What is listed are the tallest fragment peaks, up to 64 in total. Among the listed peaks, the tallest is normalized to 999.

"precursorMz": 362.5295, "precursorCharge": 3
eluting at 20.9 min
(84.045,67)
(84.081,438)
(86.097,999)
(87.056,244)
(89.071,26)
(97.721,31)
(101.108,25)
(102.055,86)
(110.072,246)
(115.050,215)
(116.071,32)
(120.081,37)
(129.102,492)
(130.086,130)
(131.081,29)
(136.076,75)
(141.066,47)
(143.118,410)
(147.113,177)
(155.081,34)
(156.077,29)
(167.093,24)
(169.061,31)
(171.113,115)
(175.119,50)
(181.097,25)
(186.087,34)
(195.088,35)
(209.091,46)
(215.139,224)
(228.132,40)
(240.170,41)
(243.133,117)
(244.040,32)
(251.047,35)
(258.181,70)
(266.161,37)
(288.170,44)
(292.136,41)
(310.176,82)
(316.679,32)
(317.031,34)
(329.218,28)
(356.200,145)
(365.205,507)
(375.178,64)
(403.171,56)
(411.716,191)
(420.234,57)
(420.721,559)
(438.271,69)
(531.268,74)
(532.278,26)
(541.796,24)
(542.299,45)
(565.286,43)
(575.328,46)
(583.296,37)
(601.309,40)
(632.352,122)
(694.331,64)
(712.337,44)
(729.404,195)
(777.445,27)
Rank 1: GGLEPGHKYK, near certain
Modified residues: none | Elemental formula: C49H76N14O14 | Precursor mass error: +0.1 ppm | Bond coverage: 8 of 9 | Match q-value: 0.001 | From protein: Tenascin-X (TNXB, P22105) | Taxon: Homo sapiens | Precursor neutral mass: 1084.567 Da | Peptide ends: one end was not made by the enzyme | Order taken from the database: none
Annotated peaks:
- immonium E-H2O, 84.045
- immonium K-NH3, 84.081
- immonium L/I, 86.097
- a2+, 87.056
- immonium K, 101.108
- immonium E, 102.055
- immonium H, 110.072
- b2+, 115.050
- y1-H2O+, 129.102
- y1-NH3+, 130.086
- immonium Y, 136.076
- internal GL-CO, 143.118
- y1+, 147.113
- internal PG, 155.081
- internal GH-CO, 167.093
- internal GL, 171.113
- internal GH, 195.088
- internal LE-CO, 215.139
- b3+, 228.132
- internal LE, 243.133
- internal HK, 266.161
- y4++, 288.170
- y2+, 310.176
- y5++, 316.679
- y6++, 365.205
- internal PGHK, 420.234
- y7-H2O++, 420.721
- y3+, 438.271
- y4+, 575.328
- internal PGHKY, 583.296
- y5+, 632.352
- y6+, 729.404

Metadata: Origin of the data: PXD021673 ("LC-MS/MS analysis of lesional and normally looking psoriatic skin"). Sampled organism(s): Homo sapiens. Sample conditions: material: healthy skin; clinical group: healthy volunteer. enzyme=trypsin. Mass spectrometer: Q Exactive. Fragmentation method: HCD.